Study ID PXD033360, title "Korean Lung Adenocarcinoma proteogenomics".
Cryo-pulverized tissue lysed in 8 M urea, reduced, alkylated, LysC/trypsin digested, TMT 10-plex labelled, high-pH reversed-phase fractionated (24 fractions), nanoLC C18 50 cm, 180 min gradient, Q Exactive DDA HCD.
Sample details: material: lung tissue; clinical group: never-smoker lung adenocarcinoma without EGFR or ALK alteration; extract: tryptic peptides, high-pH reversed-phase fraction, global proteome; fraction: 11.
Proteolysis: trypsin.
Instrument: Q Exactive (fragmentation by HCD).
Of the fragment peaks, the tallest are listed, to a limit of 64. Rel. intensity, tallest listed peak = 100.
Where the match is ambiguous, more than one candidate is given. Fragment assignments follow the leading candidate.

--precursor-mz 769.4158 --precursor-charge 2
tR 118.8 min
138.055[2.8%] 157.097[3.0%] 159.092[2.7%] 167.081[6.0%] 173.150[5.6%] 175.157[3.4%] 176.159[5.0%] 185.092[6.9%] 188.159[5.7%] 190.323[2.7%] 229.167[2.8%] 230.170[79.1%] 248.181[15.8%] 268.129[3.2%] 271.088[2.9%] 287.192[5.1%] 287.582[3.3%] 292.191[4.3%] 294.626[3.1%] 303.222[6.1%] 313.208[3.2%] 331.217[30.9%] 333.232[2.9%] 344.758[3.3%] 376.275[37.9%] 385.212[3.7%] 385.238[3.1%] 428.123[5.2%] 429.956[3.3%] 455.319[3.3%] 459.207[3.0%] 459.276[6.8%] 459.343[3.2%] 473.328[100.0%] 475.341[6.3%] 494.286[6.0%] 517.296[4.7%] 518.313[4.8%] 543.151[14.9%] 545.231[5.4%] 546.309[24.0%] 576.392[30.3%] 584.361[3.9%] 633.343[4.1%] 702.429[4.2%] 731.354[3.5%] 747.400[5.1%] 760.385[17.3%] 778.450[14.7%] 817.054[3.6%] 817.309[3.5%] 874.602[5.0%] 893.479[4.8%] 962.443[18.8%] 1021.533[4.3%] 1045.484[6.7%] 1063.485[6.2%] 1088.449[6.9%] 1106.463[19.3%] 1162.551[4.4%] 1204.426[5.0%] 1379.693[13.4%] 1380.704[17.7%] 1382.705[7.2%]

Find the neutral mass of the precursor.
1536.817 Da = 2 × (m/z − 1.00728).

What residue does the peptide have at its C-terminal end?
Lysine, K.

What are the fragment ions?
y1+ 376.275, y2+ 475.341, y3+ 576.392, y5+ 778.450, y6+ 893.479, y7+ 1021.533, b1+ 331.217, b2+ 517.296, b4+ 760.385, b6+ 962.443, b7+ 1063.485, b8+ 1162.551, b7-H2O+ 1045.484, a1+ 303.222, imm. W 159.092, intact tag 230.170

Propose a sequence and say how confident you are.
[TMT6plex]-TWQDSDTVK[TMT6plex]
Conf.: 0.99
Not ruled out: none

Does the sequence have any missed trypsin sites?
There are none.

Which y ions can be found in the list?
y1, y2, y3, y5, y6 and y7.